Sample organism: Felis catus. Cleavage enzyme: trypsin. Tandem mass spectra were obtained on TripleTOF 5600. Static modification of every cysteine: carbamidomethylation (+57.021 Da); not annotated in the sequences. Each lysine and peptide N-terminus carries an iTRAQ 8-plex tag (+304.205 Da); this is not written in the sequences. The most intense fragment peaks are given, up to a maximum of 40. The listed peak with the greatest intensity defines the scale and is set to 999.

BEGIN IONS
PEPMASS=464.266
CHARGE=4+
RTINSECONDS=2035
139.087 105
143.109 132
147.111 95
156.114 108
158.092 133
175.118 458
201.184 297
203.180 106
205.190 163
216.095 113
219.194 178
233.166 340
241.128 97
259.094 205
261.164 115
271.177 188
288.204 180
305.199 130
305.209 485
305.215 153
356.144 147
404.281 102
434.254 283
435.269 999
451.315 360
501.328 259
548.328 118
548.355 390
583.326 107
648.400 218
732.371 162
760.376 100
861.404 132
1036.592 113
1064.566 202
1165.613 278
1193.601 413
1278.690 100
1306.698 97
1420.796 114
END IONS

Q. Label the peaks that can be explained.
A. y1 +R at 175.118, y2 +L at 288.204, y3 +F at 435.269, y4 +I at 548.355, y11 at 1420.796, b1 +E at 434.254, b6 at 1064.566, b7 +E at 1193.601, b8 +I at 1306.698, y1-17 at 158.092, y2-17 at 271.177, a7 at 1165.613, a8 at 1278.690, int. EE at 259.094, int. PEE at 356.144

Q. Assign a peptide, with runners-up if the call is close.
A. EFTRPEEIIFLR
Confidence: firm

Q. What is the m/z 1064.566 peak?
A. m/z 1064.566: b6, the first 6 residues (EFTRPE), charge 1+.

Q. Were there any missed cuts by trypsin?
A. Zero missed sites.

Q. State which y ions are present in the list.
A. y1, y2, y3, y4 and y11.

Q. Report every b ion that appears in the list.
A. b1, b6, b7 and b8.